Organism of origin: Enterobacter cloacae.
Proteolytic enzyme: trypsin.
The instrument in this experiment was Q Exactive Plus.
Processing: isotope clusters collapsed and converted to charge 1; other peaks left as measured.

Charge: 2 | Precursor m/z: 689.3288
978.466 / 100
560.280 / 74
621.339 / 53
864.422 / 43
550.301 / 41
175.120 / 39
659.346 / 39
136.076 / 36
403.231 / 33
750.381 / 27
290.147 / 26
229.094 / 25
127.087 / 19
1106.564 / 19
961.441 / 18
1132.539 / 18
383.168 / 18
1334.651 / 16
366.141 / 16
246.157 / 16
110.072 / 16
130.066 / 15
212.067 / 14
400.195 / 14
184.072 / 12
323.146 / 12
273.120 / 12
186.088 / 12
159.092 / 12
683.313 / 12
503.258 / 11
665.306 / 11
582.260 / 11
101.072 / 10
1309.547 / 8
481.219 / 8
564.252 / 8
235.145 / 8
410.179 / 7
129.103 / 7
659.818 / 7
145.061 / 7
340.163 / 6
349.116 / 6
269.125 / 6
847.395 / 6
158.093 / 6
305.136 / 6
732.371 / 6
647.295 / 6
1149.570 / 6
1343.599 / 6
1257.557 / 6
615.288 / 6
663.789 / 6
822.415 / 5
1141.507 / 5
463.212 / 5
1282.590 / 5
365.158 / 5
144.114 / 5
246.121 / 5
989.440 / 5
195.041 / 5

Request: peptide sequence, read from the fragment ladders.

The precursor, m/z 689.3288 with charge state 2+, has neutral mass 1376.643 Da.

y ladder as read from the C-terminus, with water plus a proton (19.018) as the base:
y1 175.120: +156.102 = R
y2 290.147: +115.027 = D
y3 403.231: +113.084 = L/I
y4 550.301: +147.070 = F
y5 621.339: +71.038 = A
y6 750.381: +129.042 = E
y7 864.422: +114.041 = N
y8 978.466: +114.044 = N
y9 1149.570: +171.104 = K(+43.01)
From the final y ion to the full peptide (MH+): 228.08 = a gap that could be M + P, or N + N

b ladder, starting at 1.007 for a proton, read from the N-terminus:
b2 229.094: +228.087 = a gap that could be M + P, or N + N
b3 400.195: +171.101 = K(+43.01)

Result: <228.087>K(+43.01)NNEAFLDR, incomplete where a mass is shown. L stands for leucine or isoleucine, which have the same mass.

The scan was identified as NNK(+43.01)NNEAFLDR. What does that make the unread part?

Gap 228.087 -> NN (228.086)
Its calculated mass is 1376.643 Da, and the precursor gives 1376.643.

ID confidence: 0.90
Peaks accounted for: 158.093 y1-NH3 | 175.120 y1 | 212.067 b2-NH3 | 229.094 b2 | 273.120 y2-NH3 | 290.147 y2 | 383.168 b3-NH3 | 400.195 b3 | 403.231 y3 | 481.219 y8-NH3++ | 550.301 y4 | 621.339 y5 | 732.371 y6-H2O | 750.381 y6 | 847.395 y7-NH3 | 864.422 y7 | 961.441 y8-NH3 | 978.466 y8 | 1132.539 y9-NH3 | 1149.570 y9